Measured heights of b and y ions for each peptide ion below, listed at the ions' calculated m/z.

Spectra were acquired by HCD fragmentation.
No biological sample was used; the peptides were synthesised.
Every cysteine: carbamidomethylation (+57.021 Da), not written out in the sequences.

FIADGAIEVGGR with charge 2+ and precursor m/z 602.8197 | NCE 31
175.119 13 y1
232.140 2 y2
261.160 31 b2
289.162 6 y3
332.197 4 b3
388.230 11 y4
447.224 2 b4
504.245 1 b5
517.273 17 y5
575.282 3 b6
630.357 19 y6
688.366 1 b7
701.394 8 y7
758.416 35 y8
873.442 30 y9
944.480 100 y10

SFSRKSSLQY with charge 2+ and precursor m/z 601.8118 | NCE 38
182.081 100 y1
235.108 52 b2
310.140 22 y2
322.140 5 b3
347.188 13 b6^2
390.704 16 b7^2
447.246 18 b8^2
478.241 38 b4
484.762 8 y8^2
511.275 29 b9^2
606.336 30 b5
693.368 27 b6
780.400 73 b7
893.484 90 b8
968.516 35 y8
1021.543 36 b9

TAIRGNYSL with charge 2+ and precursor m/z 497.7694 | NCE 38
132.102 57 y1
173.092 20 b2
219.134 41 y2
307.174 5 b6^2
432.222 3 b8^2
442.277 16 b4
499.299 4 b5
613.342 100 b6
709.363 16 y6
776.405 46 b7
822.447 30 y7
863.437 19 b8
893.484 7 y8

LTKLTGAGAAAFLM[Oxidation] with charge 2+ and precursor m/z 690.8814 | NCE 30
166.053 100 y1
215.139 16 b2
279.137 96 y2
426.206 19 y3
442.764 14 b10^2
456.318 6 b4
478.282 4 b11^2
497.243 8 y4
551.816 5 b12^2
557.366 6 b5
568.280 4 y5
696.339 4 y7
813.483 7 b9
884.520 12 b10
955.557 26 b11
1102.625 29 b12
1215.710 12 b13

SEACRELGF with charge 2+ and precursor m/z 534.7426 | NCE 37
166.086 51 y1
217.082 44 b2
223.108 26 y2
288.119 4 b3
604.251 9 b5
621.336 10 y5
733.293 27 b6
781.366 28 y6
846.377 9 b7
852.403 100 y7
903.399 13 b8
981.446 5 y8

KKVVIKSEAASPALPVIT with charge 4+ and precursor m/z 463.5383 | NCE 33
120.066 100 y1
129.102 30 b2^2
233.150 15 y2
257.197 7 b2
356.266 6 b3
381.236 3 b11^3
413.587 2 b12^3
429.271 6 y4
455.334 7 b4
456.797 1 b8^2
492.316 5 b9^2
507.312 4 b15^3
527.835 10 b10^2
542.355 2 y5
568.418 13 b5
571.351 21 b11^2
619.877 7 b12^2
655.396 71 b13^2
711.938 51 b14^2
760.464 4 b15^2
809.998 2 b16^2
1054.662 2 b10
1141.694 3 b11

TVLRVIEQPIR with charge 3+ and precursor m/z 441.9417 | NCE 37
175.119 65 y1
193.132 10 y3^2
201.123 20 b2
235.658 5 b4^2
288.203 9 y2
385.256 59 y3
470.309 22 b4
505.809 14 y8^2
513.314 20 y4
562.351 100 y9^2
569.377 14 b5
611.885 16 y10^2
642.357 21 y5
682.461 10 b6
755.441 15 y6
811.504 17 b7
854.509 23 y7

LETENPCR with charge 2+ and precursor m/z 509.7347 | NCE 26
175.119 3 y1
243.134 46 b2
335.150 1 y2
344.182 6 b3
388.671 7 y6^2
432.202 32 y3
453.193 1 y7^2
473.224 2 b4
546.245 26 y4
587.267 3 b5
675.288 16 y5
776.336 100 y6
905.378 14 y7